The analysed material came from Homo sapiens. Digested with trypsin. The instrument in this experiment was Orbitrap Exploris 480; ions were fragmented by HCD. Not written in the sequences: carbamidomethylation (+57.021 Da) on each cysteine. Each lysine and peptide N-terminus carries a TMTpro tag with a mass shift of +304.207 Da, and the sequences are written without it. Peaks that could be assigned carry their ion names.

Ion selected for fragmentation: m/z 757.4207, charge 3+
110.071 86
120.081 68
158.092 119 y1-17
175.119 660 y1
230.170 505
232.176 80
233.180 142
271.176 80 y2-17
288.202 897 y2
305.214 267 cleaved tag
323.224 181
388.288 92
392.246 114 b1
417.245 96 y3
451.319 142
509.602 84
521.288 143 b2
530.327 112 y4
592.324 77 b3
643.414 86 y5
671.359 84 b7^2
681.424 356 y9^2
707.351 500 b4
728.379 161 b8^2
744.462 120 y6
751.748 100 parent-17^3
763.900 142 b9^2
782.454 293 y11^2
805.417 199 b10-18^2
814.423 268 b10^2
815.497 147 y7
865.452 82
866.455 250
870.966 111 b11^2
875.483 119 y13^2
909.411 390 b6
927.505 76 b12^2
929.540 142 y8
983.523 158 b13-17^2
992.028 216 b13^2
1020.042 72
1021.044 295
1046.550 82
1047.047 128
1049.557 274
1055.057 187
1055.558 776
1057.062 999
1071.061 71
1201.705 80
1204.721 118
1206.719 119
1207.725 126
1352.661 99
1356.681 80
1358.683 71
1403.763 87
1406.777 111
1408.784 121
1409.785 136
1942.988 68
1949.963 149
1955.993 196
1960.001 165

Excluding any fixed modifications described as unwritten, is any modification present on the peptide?
The answer is no.

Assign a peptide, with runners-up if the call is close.
1. SEADSDKNATILELR, probability 0.99

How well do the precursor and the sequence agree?
The computed m/z is 757.4210; the error is therefore -0.4 ppm.